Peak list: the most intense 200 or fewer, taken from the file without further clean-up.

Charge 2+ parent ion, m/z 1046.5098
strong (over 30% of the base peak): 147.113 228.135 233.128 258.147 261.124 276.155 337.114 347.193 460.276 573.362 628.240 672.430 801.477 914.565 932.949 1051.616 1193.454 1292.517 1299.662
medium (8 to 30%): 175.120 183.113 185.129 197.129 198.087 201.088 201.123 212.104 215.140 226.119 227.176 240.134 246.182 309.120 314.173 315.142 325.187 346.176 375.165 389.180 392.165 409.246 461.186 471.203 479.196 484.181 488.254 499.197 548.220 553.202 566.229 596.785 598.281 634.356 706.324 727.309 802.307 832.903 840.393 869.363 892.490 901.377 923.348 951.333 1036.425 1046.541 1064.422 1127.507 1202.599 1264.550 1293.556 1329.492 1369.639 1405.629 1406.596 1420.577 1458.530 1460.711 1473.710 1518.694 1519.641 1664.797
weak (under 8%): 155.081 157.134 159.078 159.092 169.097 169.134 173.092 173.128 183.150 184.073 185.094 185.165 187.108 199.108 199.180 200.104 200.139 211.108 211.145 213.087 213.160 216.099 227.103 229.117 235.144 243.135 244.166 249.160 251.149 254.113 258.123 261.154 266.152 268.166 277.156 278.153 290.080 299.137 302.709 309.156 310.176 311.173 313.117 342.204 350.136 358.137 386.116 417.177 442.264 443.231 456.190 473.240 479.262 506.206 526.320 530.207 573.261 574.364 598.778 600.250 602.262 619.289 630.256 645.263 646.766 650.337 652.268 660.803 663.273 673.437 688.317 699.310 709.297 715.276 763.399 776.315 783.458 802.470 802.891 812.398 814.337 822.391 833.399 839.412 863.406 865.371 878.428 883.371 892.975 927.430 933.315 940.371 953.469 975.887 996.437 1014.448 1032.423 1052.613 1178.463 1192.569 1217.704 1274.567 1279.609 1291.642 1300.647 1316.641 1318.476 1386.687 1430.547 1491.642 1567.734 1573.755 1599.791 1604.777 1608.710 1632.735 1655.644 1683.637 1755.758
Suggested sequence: INPYMSSPC[+47.9847]HIEVILAEK
Chance of being right: 90%
Next best: none in contention
PTMs: trioxidation on C9
Molecular formula: C91H146N22O30S2
Calculated mass: 2091.0017 Da
Error: +1.6 ppm
Matched intensity: 52%
Backbone bonds with an ion: 16 of 17
From protein: Large ribosomal subunit protein uL22 (rpl-17, Q9BL19)
Assignments: 147.113 [y1] | 157.134 [int(LA-CO)] | 173.092 [int(AE-CO)] | 185.094 [int(SP)] | 185.129 [int(LA)] | 185.165 [int(VI-CO)] | 199.180 [int(IL-CO)] | 200.139 [a2] | 201.088 [int(AE)] | 201.123 [int(EV-CO)] | 211.108 [b2-NH3] | 212.104 [int(NP)] | 213.160 [int(VI)] | 215.140 [int(IE-CO)] | 227.176 [int(IL)] | 228.135 [b2] | 229.117 [int(EV)] | 233.128 [int(PY-CO)] | 243.135 [int(IE)] | 251.149 [int(HI)] | 258.147 [y2-H2O] | 261.124 [int(PY)] | 276.155 [y2] | 277.156 [y2 iso1] | 314.173 [int(LAE)] | 325.187 [b3] | 342.204 [int(IEV)] | 347.193 [y3] | 375.165 [int(NPY)] | 386.116 [int(PC[+47.9847]H)] | 392.165 [int(PYM)] | 442.264 [y4-H2O] | 460.276 [y4] | 479.196 [int(PYMS)] | 479.262 [int(HIEV)] | 488.254 [b4] | 499.197 [int(PC[+47.9847]HI)] | 506.206 [int(NPYM)] | 566.229 [int(PYMSS)] | 573.362 [y5] | 574.364 [y5 iso1] | 602.262 [b5-NH3] | 619.289 [b5] | 628.240 [int(PC[+47.9847]HIE)] | 650.337 [y11^2] | 672.430 [y6] | 673.437 [y6 iso1] | 688.317 [b6-H2O] | 706.324 [b6] | 727.309 [int(PC[+47.9847]HIEV)] | 783.458 [y7-H2O] | 801.477 [y7] | 802.891 [y14^2] | 914.565 [y8] | 932.949 [y16^2] | 1051.616 [y9] | 1052.613 [y9 iso1] | 1178.463 [b10] | 1202.599 [y10] | 1299.662 [y11] | 1386.687 [y12] | 1420.577 [b12] | 1473.710 [y13] | 1519.641 [b13] | 1604.777 [y14] | 1632.735 [b14]

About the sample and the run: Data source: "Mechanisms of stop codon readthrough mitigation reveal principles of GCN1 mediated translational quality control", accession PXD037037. Species listed for the study: Caenorhabditis elegans and Homo sapiens. The peptides come from proteins digested with trypsin. The spectra come from Q Exactive HF, and fragmentation was by HCD.